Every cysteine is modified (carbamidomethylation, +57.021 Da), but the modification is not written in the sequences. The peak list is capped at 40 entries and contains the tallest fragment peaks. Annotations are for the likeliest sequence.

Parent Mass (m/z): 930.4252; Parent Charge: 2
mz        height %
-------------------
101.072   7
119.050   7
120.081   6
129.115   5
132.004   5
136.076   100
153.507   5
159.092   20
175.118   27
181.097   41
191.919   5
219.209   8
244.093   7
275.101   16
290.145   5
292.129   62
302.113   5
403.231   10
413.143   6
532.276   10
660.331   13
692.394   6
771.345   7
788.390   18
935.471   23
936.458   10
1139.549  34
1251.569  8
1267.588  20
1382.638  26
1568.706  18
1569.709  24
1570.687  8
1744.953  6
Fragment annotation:
y1	175.118
y2	290.145
y3	403.231
y4	532.276
y5	660.331
y6	788.390
y7	935.471
y9	1139.549
y10	1267.588
y11	1382.638
y12	1568.706
b2	292.129
b12	1570.687
b2-NH3	275.101
internal DQ	244.093
internal WD	302.113
imm(Q)	101.072
imm(F)	120.081
imm(R)	129.115
imm(Y)	136.076
imm(W)	159.092
y12 iso1	1569.709
Interpretation: YQWDQGFFQQEIDR
ID confidence: 99%
Close rivals: nothing close
Precursor error: +4.5 ppm
Intensity explained: 81%
Bond coverage: 11 of 13
Precursor neutral mass: 1858.836 Da

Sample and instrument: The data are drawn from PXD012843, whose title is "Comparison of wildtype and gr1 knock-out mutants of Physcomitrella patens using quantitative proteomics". Sample source (organism): Physcomitrium patens. Experimental condition: material: protonema; treatment: low light; mixed genotypes: wild type background (plastid roGFP2 sensor line) and gr1 knockout. For digestion, trypsin was used. Precursors were fragmented using HCD; instrument: Q Exactive.